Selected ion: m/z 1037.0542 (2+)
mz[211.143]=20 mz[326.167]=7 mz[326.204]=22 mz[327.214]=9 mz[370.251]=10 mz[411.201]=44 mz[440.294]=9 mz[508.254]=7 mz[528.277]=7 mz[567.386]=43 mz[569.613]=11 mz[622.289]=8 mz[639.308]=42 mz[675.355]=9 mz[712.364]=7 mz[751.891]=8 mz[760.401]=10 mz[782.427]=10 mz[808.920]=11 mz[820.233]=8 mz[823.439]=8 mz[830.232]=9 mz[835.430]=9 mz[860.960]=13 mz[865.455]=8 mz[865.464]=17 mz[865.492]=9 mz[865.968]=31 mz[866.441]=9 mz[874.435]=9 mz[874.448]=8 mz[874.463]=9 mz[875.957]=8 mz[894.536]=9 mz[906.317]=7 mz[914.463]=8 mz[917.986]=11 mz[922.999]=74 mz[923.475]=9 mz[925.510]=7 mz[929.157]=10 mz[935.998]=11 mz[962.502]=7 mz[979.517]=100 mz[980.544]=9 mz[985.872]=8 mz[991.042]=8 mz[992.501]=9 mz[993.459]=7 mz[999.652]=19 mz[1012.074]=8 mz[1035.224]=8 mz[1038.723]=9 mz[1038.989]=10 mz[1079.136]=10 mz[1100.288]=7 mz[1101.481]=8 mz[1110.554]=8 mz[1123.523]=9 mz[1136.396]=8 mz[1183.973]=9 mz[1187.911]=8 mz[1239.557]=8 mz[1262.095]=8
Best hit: DLPGQQPVSEQAQQKLPLP
Confidence: probable, 90%
Mass error: +1.7 ppm
Share of listed intensity explained: 47%
Cleavages seen: 8 of 18
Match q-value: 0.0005
Taxon: Mus musculus
Fragment matches: 979.52 = b18 2+, 923.00 = y17 2+, 567.39 = y5, 639.31 = b6, 865.97 = y16-NH3 2+, 326.20 = y3, 211.14 = y2-H2O, 865.46 = y16-H2O 2+, 874.46 = y16 2+, 894.54 = y8, 835.43 = b8, 622.29 = b6-NH3, 865.46 = b16-H2O 2+, 874.45 = b16 2+, 914.46 = b17-NH3 2+, 326.17 = b3

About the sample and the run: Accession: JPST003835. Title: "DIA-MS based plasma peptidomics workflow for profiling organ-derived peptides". The material is from Mus musculus. Sample conditions: material: plasma; extract: endogenous peptide extract. Was there a digestion step? No, the peptides were measured without protease treatment. Acquired on timsTOF HT.